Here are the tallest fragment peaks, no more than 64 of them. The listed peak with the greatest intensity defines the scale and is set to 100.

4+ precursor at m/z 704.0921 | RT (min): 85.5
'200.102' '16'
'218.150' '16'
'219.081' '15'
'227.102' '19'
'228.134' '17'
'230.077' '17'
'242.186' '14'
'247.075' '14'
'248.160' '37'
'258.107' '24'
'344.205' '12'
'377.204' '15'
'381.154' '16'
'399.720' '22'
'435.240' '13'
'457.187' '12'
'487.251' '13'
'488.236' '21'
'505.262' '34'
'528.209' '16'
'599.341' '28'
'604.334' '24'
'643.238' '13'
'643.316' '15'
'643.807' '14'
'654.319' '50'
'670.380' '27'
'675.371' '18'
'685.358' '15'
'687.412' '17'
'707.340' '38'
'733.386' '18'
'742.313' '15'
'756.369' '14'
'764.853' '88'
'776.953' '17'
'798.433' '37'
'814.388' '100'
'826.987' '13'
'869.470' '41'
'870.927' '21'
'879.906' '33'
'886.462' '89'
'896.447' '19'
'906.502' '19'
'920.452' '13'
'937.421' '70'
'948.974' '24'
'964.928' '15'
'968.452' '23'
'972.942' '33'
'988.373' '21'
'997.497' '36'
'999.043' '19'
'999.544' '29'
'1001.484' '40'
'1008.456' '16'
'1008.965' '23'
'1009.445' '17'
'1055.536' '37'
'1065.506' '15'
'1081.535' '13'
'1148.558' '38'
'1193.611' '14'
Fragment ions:
* 814.39 = y15^2+
* 886.46 = y8
* 764.85 = y14^2+
* 937.42 = y17^2+
* 869.47 = b8
* 1001.48 = y9
* 1148.56 = y10
* 707.34 = y13^2+
* 1055.54 = b10
* 248.16 = y2
* 798.43 = b7
* 505.26 = y4
* 972.94 = y18^2+
* 879.91 = y16^2+
* 599.34 = b5
* 670.38 = b6
* 258.11 = internal QE
* 604.33 = y5
* 1008.97 = y19^2+ iso1
* 399.72 = b7^2+
* 488.24 = y4-NH3
* 675.37 = y6
* 228.13 = internal VQ
* 1008.46 = y19^2+
* 200.10 = internal AQ
* 381.15 = internal DAGH
* 219.08 = internal DM-CO
* 377.20 = y3
* 247.08 = internal DM
* 242.19 = b2
* 435.24 = b8^2+
* 487.25 = y4-H2O
Match: LKELDAQAADMVDAGHFDPNAVQETK
How sure: 99%
Calculated mass: 2812.3338 Da
Matched intensity: 64%
Bonds covered: 18 of 25
Source protein: Spectrin beta chain (NEMVEDRAFT_v1g165235, A7S1C0)
Position in protein: 1416-1441
Organism: Nematostella vectensis

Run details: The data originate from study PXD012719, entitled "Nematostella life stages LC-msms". Material from Nematostella vectensis was analysed. Protease: trypsin. Acquired on Q Exactive with HCD.